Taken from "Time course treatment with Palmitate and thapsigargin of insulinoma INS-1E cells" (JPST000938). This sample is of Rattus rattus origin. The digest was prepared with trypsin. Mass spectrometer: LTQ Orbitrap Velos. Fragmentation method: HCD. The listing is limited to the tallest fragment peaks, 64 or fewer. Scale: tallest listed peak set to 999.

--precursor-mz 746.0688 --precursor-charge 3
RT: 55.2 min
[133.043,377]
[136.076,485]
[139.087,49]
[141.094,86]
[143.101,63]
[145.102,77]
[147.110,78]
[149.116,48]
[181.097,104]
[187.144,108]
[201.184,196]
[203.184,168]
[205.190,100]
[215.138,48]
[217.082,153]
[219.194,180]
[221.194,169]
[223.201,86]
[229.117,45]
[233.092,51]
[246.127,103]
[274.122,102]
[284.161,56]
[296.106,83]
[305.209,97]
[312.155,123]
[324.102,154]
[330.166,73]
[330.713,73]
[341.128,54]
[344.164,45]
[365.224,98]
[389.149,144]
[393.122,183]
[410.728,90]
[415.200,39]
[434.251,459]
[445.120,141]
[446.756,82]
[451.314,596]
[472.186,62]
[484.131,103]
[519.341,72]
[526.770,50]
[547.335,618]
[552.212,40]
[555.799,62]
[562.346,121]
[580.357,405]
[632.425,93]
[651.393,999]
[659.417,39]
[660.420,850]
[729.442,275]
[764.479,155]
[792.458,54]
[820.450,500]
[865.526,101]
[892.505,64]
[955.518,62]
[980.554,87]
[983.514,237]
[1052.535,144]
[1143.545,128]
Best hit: (itraq8)-ELIC(cam)YC(cam)LDTIAEK(itraq8) 90%
Chemical formula: C84[13C]14H162N22[15N]2O30S2 | Calculated mass: 2235.1741 Da | Mass error: +4.7 ppm | Bond coverage: 12 of 12 | Stretches of unproven order: none
Fragment annotation: immonium C(cam) 133.04, immonium Y 136.08, int(TI-CO) 187.14, int(TI) 215.14, int(DT) 217.08, int(LD) 229.12, int(IC(cam)-CO) 246.13, int(IC(cam)) 274.12, int(C(cam)Y-CO) 296.11, intact tag 305.21, int(LDT-H2O) 312.16, int(C(cam)Y) 324.10, int(LDT) 330.17, int(C(cam)LD) 389.15, b1 434.25, y1 451.31, int(C(cam)YC(cam)) 484.13, a2 519.34, b2 547.34, int(YC(cam)LD) 552.21, y2-H2O 562.35, y2 580.36, a3 632.43, y3 651.39, b3 660.42, y4 764.48, a4 792.46, b4 820.45, y5 865.53, a5 955.52, y6 980.55, b5 983.51, b6 1143.55